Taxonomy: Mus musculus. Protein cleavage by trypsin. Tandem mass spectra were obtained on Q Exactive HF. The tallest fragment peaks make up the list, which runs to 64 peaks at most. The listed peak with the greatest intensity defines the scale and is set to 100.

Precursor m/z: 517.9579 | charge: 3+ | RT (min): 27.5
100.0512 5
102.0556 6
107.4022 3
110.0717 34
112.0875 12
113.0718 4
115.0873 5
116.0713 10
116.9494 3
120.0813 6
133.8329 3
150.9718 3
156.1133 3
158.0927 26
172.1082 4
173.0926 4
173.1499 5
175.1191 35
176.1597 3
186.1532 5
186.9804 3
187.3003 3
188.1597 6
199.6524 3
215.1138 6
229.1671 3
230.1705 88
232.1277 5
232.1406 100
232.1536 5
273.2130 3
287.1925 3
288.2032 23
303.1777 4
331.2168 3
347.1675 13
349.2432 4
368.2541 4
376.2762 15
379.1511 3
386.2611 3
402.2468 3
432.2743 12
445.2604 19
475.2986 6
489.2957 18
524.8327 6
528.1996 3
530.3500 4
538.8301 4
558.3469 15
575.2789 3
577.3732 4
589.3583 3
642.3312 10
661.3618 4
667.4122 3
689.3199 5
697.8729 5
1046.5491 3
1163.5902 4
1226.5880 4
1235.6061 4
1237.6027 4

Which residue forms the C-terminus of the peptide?
Arginine (R).

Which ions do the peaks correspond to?
175.1191	y1
232.1406	y2
347.1675	y3
575.2789	y5
689.3199	y6
432.2743	b3²⁺
489.2957	b4²⁺
538.8301	b5²⁺
158.0927	y1-NH3
215.1138	y2-NH3
349.2432	a1
102.0556	Imm-E
112.0875	Imm-R-NH3
120.0813	Imm-F
230.1705	whole tag

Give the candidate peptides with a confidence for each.
1. (tmt)-FK(tmt)ENVEDGR | confident